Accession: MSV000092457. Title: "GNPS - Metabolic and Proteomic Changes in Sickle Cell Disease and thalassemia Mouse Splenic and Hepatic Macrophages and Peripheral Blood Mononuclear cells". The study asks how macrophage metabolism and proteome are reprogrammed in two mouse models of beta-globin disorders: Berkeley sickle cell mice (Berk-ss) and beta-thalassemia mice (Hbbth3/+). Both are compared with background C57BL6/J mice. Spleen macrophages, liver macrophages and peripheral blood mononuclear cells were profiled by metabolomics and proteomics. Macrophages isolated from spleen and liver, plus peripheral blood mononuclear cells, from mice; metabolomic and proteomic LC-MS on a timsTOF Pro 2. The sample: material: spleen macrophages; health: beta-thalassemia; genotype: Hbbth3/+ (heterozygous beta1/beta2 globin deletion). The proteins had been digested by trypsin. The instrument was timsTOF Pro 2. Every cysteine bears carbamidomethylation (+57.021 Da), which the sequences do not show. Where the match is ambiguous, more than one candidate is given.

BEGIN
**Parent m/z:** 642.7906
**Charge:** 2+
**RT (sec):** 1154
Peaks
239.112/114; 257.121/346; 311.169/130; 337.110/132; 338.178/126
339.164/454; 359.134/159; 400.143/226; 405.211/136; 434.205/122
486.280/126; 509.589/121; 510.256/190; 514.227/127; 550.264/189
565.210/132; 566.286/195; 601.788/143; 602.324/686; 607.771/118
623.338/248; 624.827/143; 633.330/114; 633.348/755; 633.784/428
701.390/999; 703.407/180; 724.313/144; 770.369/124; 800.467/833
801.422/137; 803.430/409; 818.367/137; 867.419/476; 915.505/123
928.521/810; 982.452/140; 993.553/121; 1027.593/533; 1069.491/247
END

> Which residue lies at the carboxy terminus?
K, that is, lysine.

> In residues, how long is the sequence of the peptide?
Length: 11 residues.

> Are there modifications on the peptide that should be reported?
Yes. Modification list: oxidation on M6.

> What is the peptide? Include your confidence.
QSSDPM(+15.99)LSEFK - very high

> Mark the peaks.
mz,ion
400.143,b4-H2O
405.211,y3-H2O
510.256,y4
623.338,y5
633.784,precursor-H2O++
770.369,y6
803.430,y7-CH4SO
867.419,y7
982.452,y8
1069.491,y9
Likely co-fragmented peptide: QQVQVVGLQER/2 at m/z 642.35, with b2 257.121, y5 602.324, y6 701.390, y8 928.521, y9 1027.593